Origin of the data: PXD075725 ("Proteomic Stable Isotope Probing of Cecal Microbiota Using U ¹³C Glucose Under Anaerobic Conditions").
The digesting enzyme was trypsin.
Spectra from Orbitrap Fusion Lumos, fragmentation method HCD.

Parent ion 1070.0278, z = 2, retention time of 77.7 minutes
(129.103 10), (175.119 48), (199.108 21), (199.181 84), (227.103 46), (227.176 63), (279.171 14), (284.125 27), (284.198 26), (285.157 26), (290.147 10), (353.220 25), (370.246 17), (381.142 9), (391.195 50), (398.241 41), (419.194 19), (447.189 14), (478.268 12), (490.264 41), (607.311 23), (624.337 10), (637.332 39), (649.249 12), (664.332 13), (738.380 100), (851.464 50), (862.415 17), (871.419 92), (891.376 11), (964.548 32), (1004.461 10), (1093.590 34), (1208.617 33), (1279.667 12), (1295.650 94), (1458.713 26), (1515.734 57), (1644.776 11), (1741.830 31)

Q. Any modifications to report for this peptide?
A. No modifications to list.

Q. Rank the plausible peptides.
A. LLGNPEGYSDELITFVTDR
Confidence: probable, 90%

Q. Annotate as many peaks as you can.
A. 175.119 is y1, 199.108 is internal-PE-28, 199.181 is a2, 227.103 is internal-PE, 227.176 is b2, 284.125 is internal-PEG, 284.198 is b3, 285.157 is internal-LGN, 290.147 is y2, 370.246 is a4, 391.195 is y3, 398.241 is b4, 447.189 is internal-PEGY, 478.268 is b5-17, 490.264 is y4, 607.311 is b6-17, 624.337 is b6, 637.332 is y5, 649.249 is internal-PEGYSD, 664.332 is b7-17, 738.380 is y6, 851.464 is y7, 862.415 is y15-18(2+), 871.419 is y15(2+), 964.548 is y8, 1093.590 is y9, 1208.617 is y10, 1295.650 is y11, 1458.713 is y12, 1515.734 is y13, 1644.776 is y14, 1741.830 is y15

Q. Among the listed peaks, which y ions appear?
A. y1, y2, y3, y4, y5, y6, y7, y8, y9, y10, y11, y12, y13, y14 and y15.